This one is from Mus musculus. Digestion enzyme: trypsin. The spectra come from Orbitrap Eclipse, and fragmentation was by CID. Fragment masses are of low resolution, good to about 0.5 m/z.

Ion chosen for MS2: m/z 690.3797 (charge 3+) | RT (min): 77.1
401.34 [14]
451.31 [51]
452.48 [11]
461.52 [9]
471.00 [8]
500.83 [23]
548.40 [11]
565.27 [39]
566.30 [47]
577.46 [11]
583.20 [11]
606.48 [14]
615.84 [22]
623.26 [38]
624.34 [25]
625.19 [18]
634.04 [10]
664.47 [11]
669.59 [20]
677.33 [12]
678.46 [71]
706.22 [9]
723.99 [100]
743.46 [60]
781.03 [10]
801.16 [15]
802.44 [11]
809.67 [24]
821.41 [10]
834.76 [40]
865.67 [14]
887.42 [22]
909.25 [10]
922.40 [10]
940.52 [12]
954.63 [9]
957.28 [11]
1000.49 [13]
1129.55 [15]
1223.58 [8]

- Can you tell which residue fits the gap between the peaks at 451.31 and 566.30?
  With a residue mass of 115.03, aspartate (D) matches the gap of 114.99.

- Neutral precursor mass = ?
  A neutral mass of 2068.117 Da follows from (m/z − 1.00728) × 3.

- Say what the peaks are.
  451.31: y(1); 566.30: y(2); 623.26: y(3); 940.52: y(6); 677.33: b(4); 887.42: b(6); 1000.49: b(7); 500.83: b(7)++; 1129.55: b(8); 565.27: b(8)++; 615.84: b(9)++; 723.99: b(11)++; 706.22: y(4)-H2O; 821.41: y(5)-H2O; 922.40: y(6)-H2O; 664.47: b(10)-H2O++; 743.46: b(12)-H2O++; 452.48: y(1) M+1

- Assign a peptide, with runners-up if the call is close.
  [TMTpro]-GVSEPLLETDTGDK[TMTpro]
Certainty: secure